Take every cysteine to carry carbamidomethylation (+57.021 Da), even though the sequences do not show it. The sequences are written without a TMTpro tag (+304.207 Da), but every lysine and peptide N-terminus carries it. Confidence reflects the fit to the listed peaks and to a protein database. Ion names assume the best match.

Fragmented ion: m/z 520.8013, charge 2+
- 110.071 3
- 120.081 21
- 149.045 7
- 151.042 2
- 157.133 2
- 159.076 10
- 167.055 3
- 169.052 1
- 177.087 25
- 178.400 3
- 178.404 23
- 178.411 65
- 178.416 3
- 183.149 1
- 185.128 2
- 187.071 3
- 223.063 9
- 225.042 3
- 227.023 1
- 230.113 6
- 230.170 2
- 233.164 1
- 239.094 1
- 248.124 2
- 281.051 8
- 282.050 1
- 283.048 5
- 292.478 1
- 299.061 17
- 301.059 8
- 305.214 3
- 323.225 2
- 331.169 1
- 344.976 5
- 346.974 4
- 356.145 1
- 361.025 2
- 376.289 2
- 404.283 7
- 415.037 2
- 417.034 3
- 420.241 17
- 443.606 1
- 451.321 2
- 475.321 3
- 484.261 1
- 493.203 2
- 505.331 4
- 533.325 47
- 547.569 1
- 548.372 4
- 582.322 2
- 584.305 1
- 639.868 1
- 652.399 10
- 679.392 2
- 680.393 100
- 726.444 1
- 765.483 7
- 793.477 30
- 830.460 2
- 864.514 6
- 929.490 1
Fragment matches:
  680.393 b3
  533.325 b2
  793.477 b4
  177.087 y2
  120.081 immonium F
  420.241 b1
  159.076 y2-H2O
  652.399 a3
  765.483 a4
  230.113 y3-H2O
  864.514 b5
  505.331 a2
  305.214 cleaved tag
  248.124 y3
  185.128 int(LA)
  157.133 int(LA-CO)
Top hit: DIFLASA [probable]
Elemental formula: C42[13C]7H78N8[15N]2O14 | Calculated monoisotopic mass: 1039.5875 Da | Explained intensity: 56% | Cleavages seen: 5 of 6 | Protein's organism: Homo sapiens | Order not shown by the fragments: S6-A7

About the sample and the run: Species of origin: Homo sapiens. The study asks whether O-acetyl-ADP-ribose, a byproduct of sirtuin deacetylation, and related metabolites bind proteins. HCT116 cell lysates were treated with water or each metabolite, heated over a temperature gradient, and the soluble proteome was quantified in one TMTpro multiplex using a proteome integral solubility (PISA) assay. The runs are basic reversed-phase fractions of that single multiplex. The sample: strain: HCT116; material: cell lysate; extract: soluble fraction after 48-58 °C heat gradient; multiplexed treatments: water control, O-acetyl-ADP-ribose, ADP-ribose, nicotinamide, NAD, AMP (1 mM each). Cleaved with trypsin. Tandem mass spectra were obtained on Orbitrap Fusion Lumos by means of HCD fragmentation.